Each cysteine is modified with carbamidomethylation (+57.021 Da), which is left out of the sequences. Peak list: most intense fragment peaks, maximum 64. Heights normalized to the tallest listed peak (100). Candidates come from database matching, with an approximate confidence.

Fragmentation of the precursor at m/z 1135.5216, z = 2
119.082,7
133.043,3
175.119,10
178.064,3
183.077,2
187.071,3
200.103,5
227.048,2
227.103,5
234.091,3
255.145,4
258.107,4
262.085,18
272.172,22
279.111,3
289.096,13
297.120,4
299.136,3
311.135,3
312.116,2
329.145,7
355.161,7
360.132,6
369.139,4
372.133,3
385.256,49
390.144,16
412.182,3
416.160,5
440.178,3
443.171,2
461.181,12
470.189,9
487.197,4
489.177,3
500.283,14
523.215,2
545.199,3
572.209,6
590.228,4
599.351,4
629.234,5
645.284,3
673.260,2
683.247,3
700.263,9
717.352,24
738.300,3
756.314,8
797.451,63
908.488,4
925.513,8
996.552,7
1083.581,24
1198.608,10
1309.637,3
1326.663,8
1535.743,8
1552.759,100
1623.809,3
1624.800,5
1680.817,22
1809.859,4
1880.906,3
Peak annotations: 175.119 = y1, 272.172 = y2, 385.256 = y3, 500.283 = y4, 599.351 = y5, 797.451 = y7, 925.513 = y8, 996.552 = y9, 1083.581 = y10, 1198.608 = y11, 1326.663 = y12, 1552.759 = y14, 1623.809 = y15, 1680.817 = y16, 1809.859 = y17, 1880.906 = y18, 262.085 = b2, 390.144 = b3, 461.181 = b4, 590.228 = b5, 255.145 = y2-17, 908.488 = y8-17, 1309.637 = y12-17, 1535.743 = y14-17, 372.133 = b3-18, 443.171 = b4-18, 572.209 = b5-18, 629.234 = b6-18, 234.091 = a2, 187.071 = int(EG), 200.103 = int(QA), 227.103 = int(PE), 258.107 = int(EQ), 289.096 = int(CQ), 311.135 = int(QAE-18), 329.145 = int(QAE), 355.161 = int(PEQ), 360.132 = int(CQA), 470.189 = int(PEQD), 489.177 = int(CQAE), 133.043 = immonium C(cam), 1624.800 = y15+i
Assignment: TCQAEGAPEQDSAQPTVDLPR (0.99)
Formula: C92H148N28O37S | Share of listed intensity explained: 83% | Measured neutral mass: 2269.029 Da

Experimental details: Species listed for the study: Spodoptera frugiperda and Trichoplusia ni. Recorded for this sample: strain: Sf21; material: cells; extract: tryptic peptides, high pH reversed-phase prefractionated; method: MaxQuant Andromeda peak list, HCD FTMS. enzyme=trypsin. Fragments with a clear isotope pattern were recalculated as singly charged ions.